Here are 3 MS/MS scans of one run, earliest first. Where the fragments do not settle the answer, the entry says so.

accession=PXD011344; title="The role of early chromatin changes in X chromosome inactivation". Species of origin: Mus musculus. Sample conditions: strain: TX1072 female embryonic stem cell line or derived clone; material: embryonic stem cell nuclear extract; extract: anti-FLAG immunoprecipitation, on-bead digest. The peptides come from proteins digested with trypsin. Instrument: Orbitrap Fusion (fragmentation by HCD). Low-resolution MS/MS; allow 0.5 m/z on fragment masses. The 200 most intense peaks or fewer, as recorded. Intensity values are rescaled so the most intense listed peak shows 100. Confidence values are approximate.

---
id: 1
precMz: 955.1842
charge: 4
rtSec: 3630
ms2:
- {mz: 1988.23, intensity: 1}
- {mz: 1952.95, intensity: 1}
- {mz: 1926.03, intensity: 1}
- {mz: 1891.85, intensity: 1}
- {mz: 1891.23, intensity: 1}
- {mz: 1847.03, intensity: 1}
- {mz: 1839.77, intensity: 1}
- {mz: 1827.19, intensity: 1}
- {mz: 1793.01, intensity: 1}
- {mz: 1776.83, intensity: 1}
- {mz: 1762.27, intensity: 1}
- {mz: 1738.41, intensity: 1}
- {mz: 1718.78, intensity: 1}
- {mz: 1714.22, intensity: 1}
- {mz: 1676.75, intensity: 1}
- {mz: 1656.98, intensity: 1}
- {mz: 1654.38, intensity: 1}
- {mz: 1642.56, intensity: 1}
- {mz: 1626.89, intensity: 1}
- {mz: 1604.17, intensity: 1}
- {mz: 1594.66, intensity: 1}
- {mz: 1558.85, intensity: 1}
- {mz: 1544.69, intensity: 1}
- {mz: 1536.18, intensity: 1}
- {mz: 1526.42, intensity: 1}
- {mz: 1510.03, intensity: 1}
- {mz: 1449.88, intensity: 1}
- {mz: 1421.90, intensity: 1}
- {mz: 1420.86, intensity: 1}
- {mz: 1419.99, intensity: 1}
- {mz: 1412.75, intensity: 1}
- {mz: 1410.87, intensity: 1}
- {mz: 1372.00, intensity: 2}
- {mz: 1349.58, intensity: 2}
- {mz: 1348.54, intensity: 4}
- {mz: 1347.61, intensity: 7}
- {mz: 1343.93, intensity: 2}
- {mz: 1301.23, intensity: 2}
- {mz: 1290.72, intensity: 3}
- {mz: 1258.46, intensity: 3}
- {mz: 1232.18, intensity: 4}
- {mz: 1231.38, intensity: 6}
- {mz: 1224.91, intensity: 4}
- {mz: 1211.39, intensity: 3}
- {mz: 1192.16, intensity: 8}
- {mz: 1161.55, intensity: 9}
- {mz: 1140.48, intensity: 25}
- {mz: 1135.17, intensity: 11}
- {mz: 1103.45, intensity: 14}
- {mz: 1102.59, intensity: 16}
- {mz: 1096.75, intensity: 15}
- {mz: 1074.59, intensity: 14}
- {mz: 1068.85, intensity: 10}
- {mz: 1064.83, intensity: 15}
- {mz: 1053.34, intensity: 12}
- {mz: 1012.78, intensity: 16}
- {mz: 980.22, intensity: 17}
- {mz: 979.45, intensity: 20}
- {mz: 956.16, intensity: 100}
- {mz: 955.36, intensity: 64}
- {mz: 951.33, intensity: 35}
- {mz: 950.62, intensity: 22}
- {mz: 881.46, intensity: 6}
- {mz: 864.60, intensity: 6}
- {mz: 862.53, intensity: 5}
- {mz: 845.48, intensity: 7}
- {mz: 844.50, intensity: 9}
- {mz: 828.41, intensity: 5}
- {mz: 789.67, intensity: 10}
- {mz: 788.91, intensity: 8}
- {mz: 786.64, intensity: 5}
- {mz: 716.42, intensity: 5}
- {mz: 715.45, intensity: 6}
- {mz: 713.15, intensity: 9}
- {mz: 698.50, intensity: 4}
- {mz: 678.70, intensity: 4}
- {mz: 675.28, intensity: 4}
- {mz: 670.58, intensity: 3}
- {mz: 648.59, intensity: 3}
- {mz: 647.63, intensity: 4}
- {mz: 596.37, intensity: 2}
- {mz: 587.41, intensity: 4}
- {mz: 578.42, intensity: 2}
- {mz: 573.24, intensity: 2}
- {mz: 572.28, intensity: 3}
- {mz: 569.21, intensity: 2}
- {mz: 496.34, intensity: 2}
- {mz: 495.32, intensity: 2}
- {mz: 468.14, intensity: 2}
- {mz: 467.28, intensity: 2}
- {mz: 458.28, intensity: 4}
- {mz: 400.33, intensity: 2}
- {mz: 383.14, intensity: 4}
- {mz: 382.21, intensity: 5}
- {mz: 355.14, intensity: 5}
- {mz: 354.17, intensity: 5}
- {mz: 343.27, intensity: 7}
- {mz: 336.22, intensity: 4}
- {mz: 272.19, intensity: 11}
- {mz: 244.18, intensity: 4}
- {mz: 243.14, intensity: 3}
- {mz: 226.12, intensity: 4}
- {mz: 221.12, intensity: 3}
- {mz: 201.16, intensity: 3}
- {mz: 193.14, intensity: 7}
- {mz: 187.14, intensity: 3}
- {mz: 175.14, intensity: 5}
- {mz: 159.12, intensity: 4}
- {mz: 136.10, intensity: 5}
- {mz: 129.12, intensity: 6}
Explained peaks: nothing assigned
What it could be: unidentified

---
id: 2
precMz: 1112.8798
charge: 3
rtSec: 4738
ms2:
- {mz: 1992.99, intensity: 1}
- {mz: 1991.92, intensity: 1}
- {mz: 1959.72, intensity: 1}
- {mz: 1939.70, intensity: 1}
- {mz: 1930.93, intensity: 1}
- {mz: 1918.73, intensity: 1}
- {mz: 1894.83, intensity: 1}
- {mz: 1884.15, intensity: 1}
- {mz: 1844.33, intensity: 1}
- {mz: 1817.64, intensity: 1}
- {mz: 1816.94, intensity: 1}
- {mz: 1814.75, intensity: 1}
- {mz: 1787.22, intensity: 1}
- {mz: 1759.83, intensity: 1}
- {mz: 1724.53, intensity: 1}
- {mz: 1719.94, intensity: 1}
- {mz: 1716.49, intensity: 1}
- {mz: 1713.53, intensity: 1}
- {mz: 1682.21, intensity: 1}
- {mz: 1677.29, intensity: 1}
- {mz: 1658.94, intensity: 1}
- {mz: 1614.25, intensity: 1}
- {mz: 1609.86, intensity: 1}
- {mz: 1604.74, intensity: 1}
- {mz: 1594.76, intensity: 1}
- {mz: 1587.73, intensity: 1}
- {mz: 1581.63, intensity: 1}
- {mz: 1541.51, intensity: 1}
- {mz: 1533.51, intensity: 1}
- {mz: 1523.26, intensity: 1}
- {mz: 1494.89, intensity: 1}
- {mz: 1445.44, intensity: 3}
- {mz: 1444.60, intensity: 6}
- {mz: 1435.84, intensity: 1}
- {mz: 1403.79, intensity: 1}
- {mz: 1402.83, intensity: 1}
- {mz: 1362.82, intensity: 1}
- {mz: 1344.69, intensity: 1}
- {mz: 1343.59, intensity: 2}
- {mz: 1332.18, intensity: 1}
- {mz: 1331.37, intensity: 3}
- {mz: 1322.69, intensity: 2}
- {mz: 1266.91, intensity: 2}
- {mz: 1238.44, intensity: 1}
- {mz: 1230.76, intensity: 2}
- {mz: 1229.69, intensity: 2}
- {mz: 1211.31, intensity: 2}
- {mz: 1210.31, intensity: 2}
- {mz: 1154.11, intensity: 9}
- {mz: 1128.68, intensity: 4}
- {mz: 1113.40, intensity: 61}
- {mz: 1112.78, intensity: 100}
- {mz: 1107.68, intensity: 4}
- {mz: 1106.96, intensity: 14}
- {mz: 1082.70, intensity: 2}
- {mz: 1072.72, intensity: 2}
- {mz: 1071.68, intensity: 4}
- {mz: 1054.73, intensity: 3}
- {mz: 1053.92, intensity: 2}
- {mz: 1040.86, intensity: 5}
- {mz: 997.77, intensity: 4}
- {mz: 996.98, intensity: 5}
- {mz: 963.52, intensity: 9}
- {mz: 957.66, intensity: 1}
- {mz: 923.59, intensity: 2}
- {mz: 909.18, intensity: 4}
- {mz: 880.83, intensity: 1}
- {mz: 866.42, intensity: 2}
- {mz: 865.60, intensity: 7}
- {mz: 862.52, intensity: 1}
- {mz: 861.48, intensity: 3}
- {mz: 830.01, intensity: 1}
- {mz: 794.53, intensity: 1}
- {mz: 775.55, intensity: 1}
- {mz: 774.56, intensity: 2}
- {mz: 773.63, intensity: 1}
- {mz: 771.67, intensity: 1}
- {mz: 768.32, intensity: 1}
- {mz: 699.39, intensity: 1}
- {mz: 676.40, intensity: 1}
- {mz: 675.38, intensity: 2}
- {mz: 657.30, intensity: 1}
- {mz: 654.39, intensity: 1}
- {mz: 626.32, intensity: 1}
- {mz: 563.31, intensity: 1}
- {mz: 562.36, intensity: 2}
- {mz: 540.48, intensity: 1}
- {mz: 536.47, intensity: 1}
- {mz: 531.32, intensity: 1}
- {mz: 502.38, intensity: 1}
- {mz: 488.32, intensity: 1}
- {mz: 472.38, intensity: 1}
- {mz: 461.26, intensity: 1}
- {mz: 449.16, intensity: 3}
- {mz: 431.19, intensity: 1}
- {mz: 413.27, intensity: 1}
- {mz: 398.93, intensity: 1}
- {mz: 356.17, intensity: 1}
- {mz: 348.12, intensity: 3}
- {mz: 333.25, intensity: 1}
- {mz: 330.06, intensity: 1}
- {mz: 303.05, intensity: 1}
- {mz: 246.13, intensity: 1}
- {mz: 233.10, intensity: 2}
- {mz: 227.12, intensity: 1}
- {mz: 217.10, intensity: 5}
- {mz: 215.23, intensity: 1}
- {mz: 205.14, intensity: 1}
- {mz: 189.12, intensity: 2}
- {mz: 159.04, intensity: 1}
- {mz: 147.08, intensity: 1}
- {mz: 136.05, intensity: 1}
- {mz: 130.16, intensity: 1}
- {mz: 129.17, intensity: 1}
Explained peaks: y1 +K 147.08; y2 +V 246.13; y3 +S 333.25; y4 +Q 461.26; y5 +T 562.36; y6 +L 675.38; y7 +V 774.56; y8 +S 861.48; y10 +PL 1071.68; y10^2+ 536.47; y11 +G 1128.68; y12 +T 1229.69; y21^2+ 1210.31; y22^2+ +L 1266.91; y25^2+ +PEE 1444.60; y25^3+ 963.52; y26^2+ +T 1494.89; y27^3+ +M 1040.86; b2 +SE 217.10; b3 +M 348.12; b4 +T 449.16; b13 1587.73; b13^2+ 794.53; b15^2+ +EE 923.59; b16^2+ +F 996.98; b17^2+ +N 1053.92; y1-H2O 129.17; b3-H2O 330.06; a2 189.12; y5 isotope 563.31; y6 isotope 676.40; y7 isotope 775.55; y8 isotope 862.52; y10 isotope 1072.72; y12 isotope 1230.76
What it could be:
  SEMTPEELQKREEEEFNTGPLSVLTQSVK via the M+1 peak (50%)
  SEMTPEELQKREEEEFN[Deamidated]TGPLSVLTQSVK (30%)
Either deamidation, or the instrument picked a heavier isotope.
Source protein: Small nuclear ribonucleoprotein Sm D2 (Snrpd2, P62317)
Position in protein: 9-37

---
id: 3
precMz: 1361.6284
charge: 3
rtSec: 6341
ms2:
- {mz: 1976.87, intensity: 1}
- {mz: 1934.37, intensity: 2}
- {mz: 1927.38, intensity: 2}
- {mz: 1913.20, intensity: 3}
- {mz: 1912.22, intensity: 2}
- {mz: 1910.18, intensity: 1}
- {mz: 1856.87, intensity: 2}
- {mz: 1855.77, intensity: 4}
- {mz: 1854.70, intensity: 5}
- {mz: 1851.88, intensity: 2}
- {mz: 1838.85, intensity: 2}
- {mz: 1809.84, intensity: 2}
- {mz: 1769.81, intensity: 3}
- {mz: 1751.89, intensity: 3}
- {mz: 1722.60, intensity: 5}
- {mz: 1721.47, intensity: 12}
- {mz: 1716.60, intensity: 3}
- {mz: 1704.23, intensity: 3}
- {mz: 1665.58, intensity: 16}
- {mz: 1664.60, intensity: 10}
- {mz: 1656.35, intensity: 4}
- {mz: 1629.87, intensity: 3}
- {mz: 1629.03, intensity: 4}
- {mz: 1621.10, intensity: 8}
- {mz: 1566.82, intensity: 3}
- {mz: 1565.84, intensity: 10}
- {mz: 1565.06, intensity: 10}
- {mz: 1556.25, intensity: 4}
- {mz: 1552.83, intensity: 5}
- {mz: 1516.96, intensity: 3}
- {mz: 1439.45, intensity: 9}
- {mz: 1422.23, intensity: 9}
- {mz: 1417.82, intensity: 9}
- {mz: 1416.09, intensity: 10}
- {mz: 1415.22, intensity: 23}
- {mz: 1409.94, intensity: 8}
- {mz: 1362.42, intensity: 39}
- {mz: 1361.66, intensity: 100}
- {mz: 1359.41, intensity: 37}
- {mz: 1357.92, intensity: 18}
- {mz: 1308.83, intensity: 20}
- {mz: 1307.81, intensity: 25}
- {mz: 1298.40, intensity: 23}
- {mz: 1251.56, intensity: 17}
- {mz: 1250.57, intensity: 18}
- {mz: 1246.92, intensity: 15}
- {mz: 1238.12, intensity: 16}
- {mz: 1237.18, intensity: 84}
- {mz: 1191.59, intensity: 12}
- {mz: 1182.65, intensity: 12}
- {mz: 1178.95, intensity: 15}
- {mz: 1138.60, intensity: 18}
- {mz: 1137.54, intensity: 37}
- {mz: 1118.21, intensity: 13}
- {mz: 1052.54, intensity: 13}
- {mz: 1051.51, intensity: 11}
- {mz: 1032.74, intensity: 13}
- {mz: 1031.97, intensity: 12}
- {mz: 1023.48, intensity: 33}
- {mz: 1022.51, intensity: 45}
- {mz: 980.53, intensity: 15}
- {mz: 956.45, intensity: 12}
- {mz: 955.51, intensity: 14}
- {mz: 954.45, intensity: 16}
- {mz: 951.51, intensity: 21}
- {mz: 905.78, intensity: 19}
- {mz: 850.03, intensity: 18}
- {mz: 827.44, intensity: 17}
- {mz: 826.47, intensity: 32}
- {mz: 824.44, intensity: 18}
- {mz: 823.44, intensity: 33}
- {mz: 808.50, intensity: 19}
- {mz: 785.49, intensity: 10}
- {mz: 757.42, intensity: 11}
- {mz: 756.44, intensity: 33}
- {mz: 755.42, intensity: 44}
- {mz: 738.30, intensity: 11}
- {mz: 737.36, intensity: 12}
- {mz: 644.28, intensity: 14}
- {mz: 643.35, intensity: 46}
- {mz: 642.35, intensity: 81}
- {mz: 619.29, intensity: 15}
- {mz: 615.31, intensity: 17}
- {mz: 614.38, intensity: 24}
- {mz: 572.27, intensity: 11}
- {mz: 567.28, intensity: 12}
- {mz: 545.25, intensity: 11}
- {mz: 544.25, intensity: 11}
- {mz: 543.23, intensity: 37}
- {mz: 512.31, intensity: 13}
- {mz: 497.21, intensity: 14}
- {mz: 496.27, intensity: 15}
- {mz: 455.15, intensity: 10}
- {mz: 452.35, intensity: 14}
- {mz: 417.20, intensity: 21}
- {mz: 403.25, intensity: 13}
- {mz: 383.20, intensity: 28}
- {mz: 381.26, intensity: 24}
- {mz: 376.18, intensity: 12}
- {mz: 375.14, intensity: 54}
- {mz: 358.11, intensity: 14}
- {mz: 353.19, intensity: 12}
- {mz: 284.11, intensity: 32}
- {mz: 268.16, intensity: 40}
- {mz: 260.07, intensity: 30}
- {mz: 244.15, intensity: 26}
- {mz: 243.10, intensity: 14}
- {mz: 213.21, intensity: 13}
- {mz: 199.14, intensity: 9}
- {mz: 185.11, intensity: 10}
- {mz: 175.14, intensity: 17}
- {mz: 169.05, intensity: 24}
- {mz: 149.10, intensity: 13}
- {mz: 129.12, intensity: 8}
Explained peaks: y1 +R 175.14; y3 +LE 417.20; y5 +SD 619.29; y7 +GF 823.44; y8 +Q 951.51; y9 +A 1022.51; y10 +D 1137.54; y11 +L 1250.57; y16 1751.89; y17 +S 1838.85; y19^2+ +HS 1031.97; y29^2+ 1565.06; y30^2+ +Q 1629.03; y31^2+ +A 1664.60; y36^2+ 1912.22; b2 +MQ 260.07; b3 +D 375.14; b5 +PA 543.23; b6 +V 642.35; b7 +L 755.42; b8 +A 826.47; b9 +Q 954.45; b2-NH3 243.10; b3-NH3 358.11; b4-NH3 455.15; b8-H2O 808.50; b7-H2O or y20^3+ 737.36; b3 isotope 376.18; b5 isotope 544.25; y7 isotope 824.44; b8 isotope 827.44; y9 isotope 1023.48; y10 isotope 1138.60; y11 isotope 1251.56
What it could be:
  MQDPAVLAQGQDSECEGLFHSSSISTLLDAQGFSDLER via the M+1 peak (25%)
  MQDPAVLAQGQ[Deamidated]DSECEGLFHSSSISTLLDAQGFSDLER (15%)
  MQDPAVLAQGQDSECEGLFHSSSISTLLDAQ[Deamidated]GFSDLER (5%)
  MQDPAVLAQ[Deamidated]GQDSECEGLFHSSSISTLLDAQGFSDLER (5%)